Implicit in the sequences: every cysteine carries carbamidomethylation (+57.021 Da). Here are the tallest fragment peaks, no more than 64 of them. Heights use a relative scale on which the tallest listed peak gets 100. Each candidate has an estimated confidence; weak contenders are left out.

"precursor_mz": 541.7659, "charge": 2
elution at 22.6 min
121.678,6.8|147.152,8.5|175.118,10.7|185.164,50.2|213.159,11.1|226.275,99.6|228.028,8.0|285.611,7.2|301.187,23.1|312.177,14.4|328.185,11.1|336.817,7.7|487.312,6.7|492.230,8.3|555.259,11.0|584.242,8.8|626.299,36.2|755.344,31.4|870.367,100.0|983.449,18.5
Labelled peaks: y7 at 870.367 | a2 at 185.164 | y5 at 626.299 | y6 at 755.344 | y8 at 983.449 | y2 at 312.177 | b3 at 328.185 | b2 at 213.159 | y4 at 555.259 | y1 at 175.118 | y8++ at 492.230
Peptide: VLDEANEHR
Reliability: 99%
Chemical formula: C44H71N15O17
Protein: Clathrin heavy chain (CHLRE_02g101400v5, A0A2K3E2B8)
Position in protein: 970-978
Protein's organism: Chlamydomonas reinhardtii
Residues the ladder does not order: N6-E7

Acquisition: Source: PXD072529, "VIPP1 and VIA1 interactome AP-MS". Organisms in this study: Synechocystis sp. PCC 6803 and Chlamydomonas reinhardtii. The proteins underwent trypsin digestion. How were the ions fragmented? By HCD.